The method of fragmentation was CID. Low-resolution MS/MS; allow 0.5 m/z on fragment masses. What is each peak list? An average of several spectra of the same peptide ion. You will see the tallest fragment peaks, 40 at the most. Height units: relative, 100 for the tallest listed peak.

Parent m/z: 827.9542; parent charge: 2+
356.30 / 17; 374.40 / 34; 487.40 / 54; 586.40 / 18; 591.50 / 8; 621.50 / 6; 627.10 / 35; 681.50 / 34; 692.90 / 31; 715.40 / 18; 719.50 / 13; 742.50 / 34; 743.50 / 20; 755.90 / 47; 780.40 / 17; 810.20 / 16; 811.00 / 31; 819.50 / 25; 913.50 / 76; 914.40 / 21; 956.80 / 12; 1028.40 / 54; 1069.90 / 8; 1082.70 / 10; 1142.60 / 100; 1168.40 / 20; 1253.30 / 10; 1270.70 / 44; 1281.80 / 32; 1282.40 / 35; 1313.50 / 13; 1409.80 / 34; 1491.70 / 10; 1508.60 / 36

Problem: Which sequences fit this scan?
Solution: SLALQNDPTEVIQVK - firm

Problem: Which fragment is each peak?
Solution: y10 at 1142.60; y8 at 913.50; y9 at 1028.40; y4 at 487.40; y11 at 1270.70; b14 at 1508.60; b6 or y11-H2O++ at 627.10; b13 at 1409.80; b7 at 742.50; y3 at 374.40; b12 at 1281.80; y8 iso1 at 914.40; b11 at 1168.40; b7 iso1 at 743.50; y6 at 715.40; y5 at 586.40; y3-H2O at 356.30; b14-NH3 at 1491.70

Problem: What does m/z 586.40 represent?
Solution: The peak at m/z 586.40 belongs to y5, i.e. the last 5 residues (VIQVK), charge 1+.